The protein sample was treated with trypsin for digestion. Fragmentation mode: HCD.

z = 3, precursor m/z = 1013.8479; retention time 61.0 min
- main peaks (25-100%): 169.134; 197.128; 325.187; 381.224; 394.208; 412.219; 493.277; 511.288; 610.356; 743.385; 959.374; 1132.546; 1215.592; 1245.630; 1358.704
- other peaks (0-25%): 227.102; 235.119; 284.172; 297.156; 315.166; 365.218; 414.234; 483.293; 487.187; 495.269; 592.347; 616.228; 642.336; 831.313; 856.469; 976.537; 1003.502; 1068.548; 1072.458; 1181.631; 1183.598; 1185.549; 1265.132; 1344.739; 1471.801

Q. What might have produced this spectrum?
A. PVQSVVPEMEESGAQLLLEM[Oxidation]LTFNPHK, probability 99%

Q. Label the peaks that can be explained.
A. 169.13 is a2; 197.13 is b2; 227.10 is int PE; 235.12 is int PH; 284.17 is y2; 297.16 is int VQS-18; 315.17 is int VQS; 325.19 is b3; 381.22 is y3; 394.21 is b4-18; 412.22 is b4; 414.23 is int VQSV; 483.29 is a5; 487.19 is int PEME; 493.28 is b5-18; 495.27 is y4; 511.29 is b5; 592.35 is b6-18; 610.36 is b6; 616.23 is int PEMEE; 642.34 is y5; 743.39 is y6; 856.47 is y7; 1003.50 is y8; 1068.55 is y9-64; 1132.55 is y9; 1181.63 is y10-64; 1215.59 is y21(2+); 1245.63 is y10; 1265.13 is y22(2+); 1358.70 is y11; 1471.80 is y12